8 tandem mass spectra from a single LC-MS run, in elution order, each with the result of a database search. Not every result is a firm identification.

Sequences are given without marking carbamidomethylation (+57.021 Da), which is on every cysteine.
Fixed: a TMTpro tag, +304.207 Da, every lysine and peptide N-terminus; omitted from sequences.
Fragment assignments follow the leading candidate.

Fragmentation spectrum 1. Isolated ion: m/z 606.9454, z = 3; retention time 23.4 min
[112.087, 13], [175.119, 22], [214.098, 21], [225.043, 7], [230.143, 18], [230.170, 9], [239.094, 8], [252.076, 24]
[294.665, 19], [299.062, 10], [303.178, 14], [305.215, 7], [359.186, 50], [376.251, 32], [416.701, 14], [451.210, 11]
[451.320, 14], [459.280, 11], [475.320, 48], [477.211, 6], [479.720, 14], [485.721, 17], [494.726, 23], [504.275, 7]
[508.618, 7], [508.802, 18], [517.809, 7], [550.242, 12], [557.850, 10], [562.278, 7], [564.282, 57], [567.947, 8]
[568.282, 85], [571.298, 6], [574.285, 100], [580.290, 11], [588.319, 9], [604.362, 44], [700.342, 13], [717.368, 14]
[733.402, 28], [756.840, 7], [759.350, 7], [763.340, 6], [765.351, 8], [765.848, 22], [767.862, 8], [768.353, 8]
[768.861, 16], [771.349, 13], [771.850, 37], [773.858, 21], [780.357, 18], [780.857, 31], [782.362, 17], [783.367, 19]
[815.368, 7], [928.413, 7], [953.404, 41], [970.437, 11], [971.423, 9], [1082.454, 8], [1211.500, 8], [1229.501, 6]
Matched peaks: 574.285 = p-H3PO4+++, 359.186 = y5++, 475.320 = b2, 604.362 = b3, 376.251 = b1, 733.402 = b4, 494.726 = y8-H3PO4++, 175.119 = y1, 294.665 = y4++, 230.143 = y3++, 717.368 = y5, 416.701 = y6++, 303.178 = y2, 112.087 = immonium R-NH3, 700.342 = y5-NH3, 451.210 = y7-H3PO4++, 459.280 = y3, 588.319 = y4, 815.368 = y6-NH3, 305.215 = cleaved tag, 571.298 = y4-NH3
Matches:
- AVEESS(ph)DEERQR [highly likely]
- AVEES(ph)SDEERQR [less likely]
The fragments leave the site open.

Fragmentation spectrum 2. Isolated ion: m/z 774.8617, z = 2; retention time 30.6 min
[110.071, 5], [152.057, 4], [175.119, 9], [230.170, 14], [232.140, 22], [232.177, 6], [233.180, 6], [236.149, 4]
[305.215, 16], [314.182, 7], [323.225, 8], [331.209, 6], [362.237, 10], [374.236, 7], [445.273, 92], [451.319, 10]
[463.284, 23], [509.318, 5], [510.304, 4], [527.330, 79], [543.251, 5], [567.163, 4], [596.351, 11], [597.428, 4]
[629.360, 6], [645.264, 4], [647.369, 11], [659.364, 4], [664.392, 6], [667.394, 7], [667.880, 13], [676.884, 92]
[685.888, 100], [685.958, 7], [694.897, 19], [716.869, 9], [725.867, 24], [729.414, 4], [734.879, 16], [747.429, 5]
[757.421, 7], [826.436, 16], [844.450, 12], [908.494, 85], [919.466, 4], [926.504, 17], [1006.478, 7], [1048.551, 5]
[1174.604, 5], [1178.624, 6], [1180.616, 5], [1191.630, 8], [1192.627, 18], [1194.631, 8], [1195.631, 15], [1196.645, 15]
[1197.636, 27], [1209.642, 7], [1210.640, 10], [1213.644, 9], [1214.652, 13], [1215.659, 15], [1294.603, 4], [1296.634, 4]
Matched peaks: 445.273 = b2-H3PO4, 908.494 = y9-H3PO4, 527.330 = y5, 725.867 = p-H3PO4++, 232.140 = y2, 305.215 = cleaved tag, 596.351 = y6-H3PO4, 362.237 = b1, 175.119 = y1, 314.182 = y3-NH3, 1006.478 = y9, 757.421 = b5-H3PO4, 331.209 = y3, 629.360 = b4-H3PO4, 543.251 = b2, 510.304 = y5-NH3
Matches:
- GT(ph)PSQS(ph)PVVGR [almost certain]

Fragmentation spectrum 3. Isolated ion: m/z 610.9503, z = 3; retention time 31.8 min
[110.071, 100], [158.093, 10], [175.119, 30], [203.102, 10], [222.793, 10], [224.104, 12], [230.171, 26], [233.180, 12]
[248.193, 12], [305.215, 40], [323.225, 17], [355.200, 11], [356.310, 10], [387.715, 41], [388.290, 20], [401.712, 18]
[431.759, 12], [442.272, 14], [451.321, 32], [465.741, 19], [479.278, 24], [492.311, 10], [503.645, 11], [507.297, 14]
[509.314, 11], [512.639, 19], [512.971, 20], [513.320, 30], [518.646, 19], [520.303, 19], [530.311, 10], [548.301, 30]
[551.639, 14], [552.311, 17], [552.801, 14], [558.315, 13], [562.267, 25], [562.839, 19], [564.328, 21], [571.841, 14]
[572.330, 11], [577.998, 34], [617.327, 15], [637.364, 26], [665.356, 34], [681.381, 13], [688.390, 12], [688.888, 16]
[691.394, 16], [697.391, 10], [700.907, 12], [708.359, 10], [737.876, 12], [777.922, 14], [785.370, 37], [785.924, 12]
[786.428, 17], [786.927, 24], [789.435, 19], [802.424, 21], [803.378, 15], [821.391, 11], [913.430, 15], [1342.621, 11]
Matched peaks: 110.071 = immonium H, 305.215 = cleaved tag, 665.356 = b3, 175.119 = y1, 637.364 = a3, 479.278 = b2, 802.424 = b4, 465.741 = b5++, 401.712 = b4++, 803.378 = y7-H3PO4, 158.093 = y1-NH3
Matches:
- SSWHQSS(ph)FHSTR [about even]
- SSWHQSSFHS(ph)TR [less likely]
- SSWHQS(ph)SFHSTR [less likely]
- SSWHQSSFHST(ph)R [less likely]
The fragments leave the site open.

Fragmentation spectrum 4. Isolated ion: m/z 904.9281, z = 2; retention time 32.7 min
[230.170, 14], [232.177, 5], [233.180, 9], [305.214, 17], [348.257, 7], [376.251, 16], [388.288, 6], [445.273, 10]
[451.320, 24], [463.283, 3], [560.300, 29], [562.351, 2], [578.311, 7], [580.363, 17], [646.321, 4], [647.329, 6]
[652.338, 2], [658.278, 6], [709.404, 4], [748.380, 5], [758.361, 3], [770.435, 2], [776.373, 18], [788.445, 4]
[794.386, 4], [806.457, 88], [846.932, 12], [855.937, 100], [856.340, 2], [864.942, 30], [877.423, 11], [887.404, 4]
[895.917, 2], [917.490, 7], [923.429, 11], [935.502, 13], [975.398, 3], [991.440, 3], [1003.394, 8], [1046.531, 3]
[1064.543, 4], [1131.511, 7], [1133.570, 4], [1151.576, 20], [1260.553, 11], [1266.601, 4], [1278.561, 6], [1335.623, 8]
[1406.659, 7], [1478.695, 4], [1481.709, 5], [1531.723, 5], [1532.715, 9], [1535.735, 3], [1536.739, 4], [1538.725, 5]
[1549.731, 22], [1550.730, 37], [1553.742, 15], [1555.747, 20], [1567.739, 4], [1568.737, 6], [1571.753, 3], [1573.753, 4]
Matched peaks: 855.937 = p-H3PO4++, 806.457 = y4, 560.300 = b3-H3PO4, 451.320 = y1, 1151.576 = y7, 776.373 = b5-H3PO4, 305.214 = cleaved tag, 580.363 = y2, 376.251 = b1, 935.502 = y5, 1260.553 = b9-H3PO4, 445.273 = b2-H3PO4, 1003.394 = b6, 1335.623 = y9-H3PO4, 1131.511 = b8-H3PO4, 348.257 = a1, 917.490 = y5-H2O, 647.329 = b4-H3PO4, 658.278 = b3, 1064.543 = y6, 1133.570 = y7-H2O, 788.445 = y4-H2O, 1266.601 = y8, 709.404 = y3, 1046.531 = y6-H2O, 975.398 = a6, 562.351 = y2-H2O, 856.340 = b5-H2O, 895.917 = p-H2O++
Matches:
- AS(ph)DSEEPEEK [highly likely]
- ASDS(ph)EEPEEK [less likely]
The fragments leave the site open.

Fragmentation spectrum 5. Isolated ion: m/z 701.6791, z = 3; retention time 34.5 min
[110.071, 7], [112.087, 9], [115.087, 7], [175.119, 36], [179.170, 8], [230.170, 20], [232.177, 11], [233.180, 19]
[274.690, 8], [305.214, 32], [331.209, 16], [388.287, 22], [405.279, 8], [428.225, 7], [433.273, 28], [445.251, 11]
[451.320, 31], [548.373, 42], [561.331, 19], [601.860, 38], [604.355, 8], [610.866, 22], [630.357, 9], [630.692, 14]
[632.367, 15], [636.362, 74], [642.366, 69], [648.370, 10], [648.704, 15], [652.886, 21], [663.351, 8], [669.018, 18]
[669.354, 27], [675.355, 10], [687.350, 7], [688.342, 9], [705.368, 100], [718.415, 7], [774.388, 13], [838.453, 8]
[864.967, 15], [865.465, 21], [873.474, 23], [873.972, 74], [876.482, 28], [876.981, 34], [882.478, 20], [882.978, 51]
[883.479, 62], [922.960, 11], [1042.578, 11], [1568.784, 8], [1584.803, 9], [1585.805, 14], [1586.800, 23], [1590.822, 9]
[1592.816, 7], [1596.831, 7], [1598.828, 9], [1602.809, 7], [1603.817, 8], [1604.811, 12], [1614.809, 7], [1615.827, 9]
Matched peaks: 705.368 = y6, 175.119 = y1, 305.214 = cleaved tag, 433.273 = b1, 669.354 = p-H3PO4+++ iso1, 561.331 = b2, 669.018 = p-H3PO4+++, 331.209 = y3, 632.367 = b3, 774.388 = y7-H3PO4, 445.251 = y4, 112.087 = immonium R-NH3, 688.342 = y6-NH3, 405.279 = a1, 687.350 = y9-H3PO4++, 428.225 = y4-NH3
Matches:
- QQAS(ph)KS(ph)PYNGVR [almost certain]

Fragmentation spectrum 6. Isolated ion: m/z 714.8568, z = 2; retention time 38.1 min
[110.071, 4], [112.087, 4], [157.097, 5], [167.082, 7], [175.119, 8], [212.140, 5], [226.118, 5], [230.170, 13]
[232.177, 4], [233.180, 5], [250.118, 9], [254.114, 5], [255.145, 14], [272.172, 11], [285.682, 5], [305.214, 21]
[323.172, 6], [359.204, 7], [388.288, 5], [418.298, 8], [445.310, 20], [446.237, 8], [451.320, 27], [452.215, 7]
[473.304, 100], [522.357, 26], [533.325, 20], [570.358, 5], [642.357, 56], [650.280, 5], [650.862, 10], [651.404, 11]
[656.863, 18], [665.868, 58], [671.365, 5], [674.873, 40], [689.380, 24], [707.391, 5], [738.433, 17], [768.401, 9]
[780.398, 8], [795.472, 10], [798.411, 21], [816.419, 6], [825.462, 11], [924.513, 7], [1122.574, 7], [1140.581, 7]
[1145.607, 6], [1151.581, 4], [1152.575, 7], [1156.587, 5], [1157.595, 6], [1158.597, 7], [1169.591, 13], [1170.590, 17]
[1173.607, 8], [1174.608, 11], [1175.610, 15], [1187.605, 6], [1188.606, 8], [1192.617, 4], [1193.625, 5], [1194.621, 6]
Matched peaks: 665.868 = p-H3PO4++, 642.357 = y6, 689.380 = b4-H3PO4, 798.411 = y8-H3PO4, 305.214 = cleaved tag, 533.325 = b2, 255.145 = y2-NH3, 272.172 = y2, 446.237 = y4, 418.298 = b1, 175.119 = y1, 359.204 = y3, 112.087 = immonium R-NH3
Matches:
- LDSS(ph)PVSSPR [highly likely]
- LDS(ph)SPVSSPR [less likely]
The fragments leave the site open.

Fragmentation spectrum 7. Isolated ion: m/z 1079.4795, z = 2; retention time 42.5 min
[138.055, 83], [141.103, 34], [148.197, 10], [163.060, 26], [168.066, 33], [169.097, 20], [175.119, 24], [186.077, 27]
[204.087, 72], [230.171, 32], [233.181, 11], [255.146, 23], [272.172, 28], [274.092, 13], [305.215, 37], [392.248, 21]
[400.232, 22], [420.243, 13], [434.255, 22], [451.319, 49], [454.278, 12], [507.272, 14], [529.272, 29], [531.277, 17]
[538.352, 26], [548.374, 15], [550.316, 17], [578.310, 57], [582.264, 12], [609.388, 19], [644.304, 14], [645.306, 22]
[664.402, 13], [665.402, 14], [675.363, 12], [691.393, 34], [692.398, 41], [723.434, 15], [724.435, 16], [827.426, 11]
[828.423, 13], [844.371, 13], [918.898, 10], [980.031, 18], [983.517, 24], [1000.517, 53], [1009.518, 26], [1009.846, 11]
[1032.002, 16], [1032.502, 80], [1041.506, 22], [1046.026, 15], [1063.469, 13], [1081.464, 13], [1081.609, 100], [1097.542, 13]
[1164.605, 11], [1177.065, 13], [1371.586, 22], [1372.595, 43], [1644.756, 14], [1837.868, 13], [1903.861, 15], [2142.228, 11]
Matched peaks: 578.310 = b3, 305.215 = cleaved tag, 691.393 = b4, 529.272 = y5, 272.172 = y2, 175.119 = y1, 255.146 = y2-NH3, 400.232 = y4, 392.248 = a1, 550.316 = a3, 507.272 = b2, 644.304 = y6, 420.243 = b1
Matches:
- DSAIPVES(ph)DTDDEGAPR [more likely than not]
- DSAIPVESDT(ph)DDEGAPR [less likely]
The fragments leave the site open.

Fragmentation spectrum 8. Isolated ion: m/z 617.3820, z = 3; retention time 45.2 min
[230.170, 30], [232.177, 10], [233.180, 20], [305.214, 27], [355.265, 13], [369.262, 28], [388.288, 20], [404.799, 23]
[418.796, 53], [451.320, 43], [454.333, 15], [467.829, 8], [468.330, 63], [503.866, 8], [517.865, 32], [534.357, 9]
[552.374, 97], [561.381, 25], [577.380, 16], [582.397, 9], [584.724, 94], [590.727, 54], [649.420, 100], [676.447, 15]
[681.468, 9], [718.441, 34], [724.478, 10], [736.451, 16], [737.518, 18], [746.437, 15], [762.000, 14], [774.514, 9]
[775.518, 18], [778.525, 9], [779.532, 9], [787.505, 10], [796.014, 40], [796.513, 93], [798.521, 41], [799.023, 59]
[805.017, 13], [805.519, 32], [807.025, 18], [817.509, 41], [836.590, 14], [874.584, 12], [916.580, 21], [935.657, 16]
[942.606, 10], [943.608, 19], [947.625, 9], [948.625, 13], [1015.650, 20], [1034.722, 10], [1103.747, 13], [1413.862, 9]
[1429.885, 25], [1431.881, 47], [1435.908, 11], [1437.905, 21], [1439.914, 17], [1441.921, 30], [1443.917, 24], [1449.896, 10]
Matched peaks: 649.420 = y3, 584.724 = p-H3PO4+++, 468.330 = b3++, 418.796 = b2++, 451.320 = y1, 817.509 = y5-H3PO4, 718.441 = y4-H3PO4, 517.865 = b4++, 369.262 = b1++, 305.214 = cleaved tag, 916.580 = y6-H3PO4, 1015.650 = y7-H3PO4, 737.518 = b1, 935.657 = b3, 836.590 = b2, 1103.747 = b5-H3PO4, 1034.722 = b4, 534.357 = y2-H2O
Matches:
- KVVVS(ph)PTK [almost certain]

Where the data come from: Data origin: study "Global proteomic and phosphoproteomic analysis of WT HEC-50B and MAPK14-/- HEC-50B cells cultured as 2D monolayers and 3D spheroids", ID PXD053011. Species of origin: Homo sapiens. The study asks how 3D spheroid culture, which mimics malignant peritoneal effusion, changes the proteome and phosphoproteome of high grade endometrial carcinoma cells, and whether the kinase MAPK14 (p38a) is needed for these changes. Wild type and MAPK14 knockout HEC-50B cells were grown as 2D monolayers or 3D spheroids for 12 days in biological triplicate, then TMTpro 16plex labelled and pooled. These runs are the phosphopeptide-enriched fractions of the pooled plex. CSK lysis, reduction/alkylation, LysC/trypsin digestion, TMTpro 16plex labelling, pooling, high pH reversed-phase fractionation, Fe-NTA phosphopeptide enrichment; nanoLC on Aurora C18, 100 min gradient, Orbitrap Exploris 480 turboTMTpro, HCD. Conditions of this sample: strain: HEC-50B; material: cells; time: 12 days culture; extract: phosphopeptides (Fe-NTA enrichment); mixed conditions: wild type and MAPK14 knockout, 2D monolayer and 3D spheroid; fraction: 2. Protease for the digest: trypsin. Spectra were recorded on Orbitrap Exploris 480 using HCD fragmentation.